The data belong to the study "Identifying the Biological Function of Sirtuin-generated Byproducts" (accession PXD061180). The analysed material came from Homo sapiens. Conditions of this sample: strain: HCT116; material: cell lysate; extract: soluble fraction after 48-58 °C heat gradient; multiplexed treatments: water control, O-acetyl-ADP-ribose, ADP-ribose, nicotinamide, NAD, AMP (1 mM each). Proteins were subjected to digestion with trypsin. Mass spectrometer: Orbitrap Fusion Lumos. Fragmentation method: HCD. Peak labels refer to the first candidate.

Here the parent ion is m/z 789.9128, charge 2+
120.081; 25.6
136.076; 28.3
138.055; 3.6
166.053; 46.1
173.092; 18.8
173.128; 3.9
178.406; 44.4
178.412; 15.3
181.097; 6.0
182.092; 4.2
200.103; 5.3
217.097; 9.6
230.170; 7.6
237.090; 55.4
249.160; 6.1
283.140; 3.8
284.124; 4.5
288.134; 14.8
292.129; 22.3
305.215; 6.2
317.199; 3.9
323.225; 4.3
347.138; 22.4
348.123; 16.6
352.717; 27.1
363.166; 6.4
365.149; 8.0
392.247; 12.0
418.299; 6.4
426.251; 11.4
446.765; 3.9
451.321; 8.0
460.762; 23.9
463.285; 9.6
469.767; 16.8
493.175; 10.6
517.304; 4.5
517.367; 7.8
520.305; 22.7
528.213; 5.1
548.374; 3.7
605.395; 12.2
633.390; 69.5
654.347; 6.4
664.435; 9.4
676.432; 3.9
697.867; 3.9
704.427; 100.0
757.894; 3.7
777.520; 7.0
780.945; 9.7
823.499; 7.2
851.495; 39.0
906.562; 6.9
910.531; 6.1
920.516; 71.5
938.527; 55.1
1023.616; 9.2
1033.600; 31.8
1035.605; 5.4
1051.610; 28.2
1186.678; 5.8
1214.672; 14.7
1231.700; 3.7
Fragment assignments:
704.427  b5
920.516  b7-H2O
633.390  b4
237.090  y2
938.527  b7
166.053  y1
851.495  b6
1033.600  b8-H2O
136.076  Y immonium
1051.610  b8
120.081  F immonium
520.305  b3
347.138  y3-H2O
292.129  int(YQ)
173.092  y2-CH4SO
348.123  y3-NH3
1214.672  b9
605.395  a4
392.247  b1
463.285  b2
1023.616  a8
365.149  y3
823.499  a6
363.166  int(YQA)
305.215  whole tag
910.531  a7
1186.678  a9
200.103  int(QA)
528.213  y4
676.432  a5
Assignment: [TMTpro]-SAGLAFSLYQAM[Oxidation]
ID confidence: very high, 99%
Other candidates: none
Chemical formula: C65[13C]7H112N14[15N]2O21S; Theoretical neutral mass: 1577.8084 Da; Precursor mass error: +1.7 ppm; Bonds covered: 11 of 11; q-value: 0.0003; From protein: Serpin H1 (SERPINH1, P50454); Position in protein: 47-58; Precursor neutral mass: 1577.811 Da; Peptide ends: one end was not made by the enzyme; Residues the ladder does not order: none